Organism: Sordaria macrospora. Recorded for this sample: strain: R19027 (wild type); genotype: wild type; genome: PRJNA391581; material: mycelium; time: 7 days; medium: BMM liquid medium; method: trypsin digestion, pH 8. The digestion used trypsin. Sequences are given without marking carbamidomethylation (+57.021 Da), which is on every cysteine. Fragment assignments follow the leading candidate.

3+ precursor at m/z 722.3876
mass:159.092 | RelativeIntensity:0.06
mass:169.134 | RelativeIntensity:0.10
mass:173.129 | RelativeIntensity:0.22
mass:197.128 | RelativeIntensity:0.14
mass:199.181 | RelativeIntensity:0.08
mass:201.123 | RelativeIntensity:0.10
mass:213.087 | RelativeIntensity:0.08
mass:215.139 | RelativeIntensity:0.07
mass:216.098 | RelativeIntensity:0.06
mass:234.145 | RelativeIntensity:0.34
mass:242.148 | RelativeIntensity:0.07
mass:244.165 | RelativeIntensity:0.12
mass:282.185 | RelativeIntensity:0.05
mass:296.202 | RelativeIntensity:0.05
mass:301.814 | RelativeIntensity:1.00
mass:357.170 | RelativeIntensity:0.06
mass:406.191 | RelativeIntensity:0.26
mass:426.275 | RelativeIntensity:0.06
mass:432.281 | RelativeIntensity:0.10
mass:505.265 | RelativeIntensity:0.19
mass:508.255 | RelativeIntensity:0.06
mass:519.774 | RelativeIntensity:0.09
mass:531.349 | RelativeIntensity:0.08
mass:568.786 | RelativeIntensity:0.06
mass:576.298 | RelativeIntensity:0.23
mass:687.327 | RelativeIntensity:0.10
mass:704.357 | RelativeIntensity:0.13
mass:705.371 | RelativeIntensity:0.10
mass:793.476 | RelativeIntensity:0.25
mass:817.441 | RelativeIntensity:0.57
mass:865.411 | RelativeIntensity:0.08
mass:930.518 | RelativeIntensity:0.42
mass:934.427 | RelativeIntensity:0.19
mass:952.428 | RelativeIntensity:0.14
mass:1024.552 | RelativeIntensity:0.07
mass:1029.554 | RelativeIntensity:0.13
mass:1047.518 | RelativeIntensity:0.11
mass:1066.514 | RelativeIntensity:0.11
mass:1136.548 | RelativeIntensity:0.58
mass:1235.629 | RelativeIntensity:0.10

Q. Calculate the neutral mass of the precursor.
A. 2164.141 Da; that is (m/z − 1.00728) times 3.

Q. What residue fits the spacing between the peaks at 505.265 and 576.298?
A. A difference of 71.033 is observed; it matches alanine (A), residue mass 71.037.

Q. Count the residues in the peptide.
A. It contains 20 residues.

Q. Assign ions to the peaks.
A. 234.15 = y2 +SK, 406.19 = y4 +GD, 505.27 = y5 +V, 576.30 = y6 +A, 704.36 = y7 +Q, 817.44 = y8 +I, 930.52 = y9 +L, 508.26 = b4, 865.41 = b7 +LDE, 952.43 = b8 +S, 1136.55 = b10 +LA, 568.79 = b10^2, 1235.63 = b11 +V, 687.33 = y7-NH3, 934.43 = b8-H2O, 1047.52 = b9-H2O, 215.14 = a2, 173.13 = int. SL-CO, 201.12 = int. SL, 242.15 = int. QL

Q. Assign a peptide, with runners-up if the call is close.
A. EIHQLDESLAVLIQAVGDSK
How sure: confident, 99%

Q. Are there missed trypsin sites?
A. Zero.